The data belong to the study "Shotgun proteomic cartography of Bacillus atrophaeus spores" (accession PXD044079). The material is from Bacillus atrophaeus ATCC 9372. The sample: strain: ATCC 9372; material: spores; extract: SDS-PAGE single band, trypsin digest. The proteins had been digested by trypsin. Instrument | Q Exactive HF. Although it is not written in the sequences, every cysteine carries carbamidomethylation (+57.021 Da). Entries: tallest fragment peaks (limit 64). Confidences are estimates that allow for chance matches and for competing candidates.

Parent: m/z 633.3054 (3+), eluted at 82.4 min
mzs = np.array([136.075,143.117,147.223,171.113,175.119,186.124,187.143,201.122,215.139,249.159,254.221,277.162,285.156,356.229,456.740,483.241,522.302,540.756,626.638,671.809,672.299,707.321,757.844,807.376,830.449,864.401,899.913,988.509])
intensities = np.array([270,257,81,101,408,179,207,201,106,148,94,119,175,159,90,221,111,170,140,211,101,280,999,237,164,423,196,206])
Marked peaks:
ion	m/z
a2	143.117
b2	171.113
y1	175.119
int. VT	201.122
b3	285.156
y8²⁺	483.241
y9²⁺	540.756
y11²⁺	671.809
y12²⁺	707.321
y13²⁺	757.844
y14²⁺	807.376
y15²⁺	864.401
y16²⁺	899.913
Best match: VANVTAFDDTFEAARDR (confident)
PTMs: none; Chemical formula: C81H124N24O29; Monoisotopic mass: 1896.8966 Da; Backbone bonds with an ion: 9 of 16; Source protein: Phosphoribosylamine--glycine ligase (purD, A0ABM5LTF2); Protein positions: 377-393; Taxon: Bacillus atrophaeus; Measured neutral mass: 1896.894 Da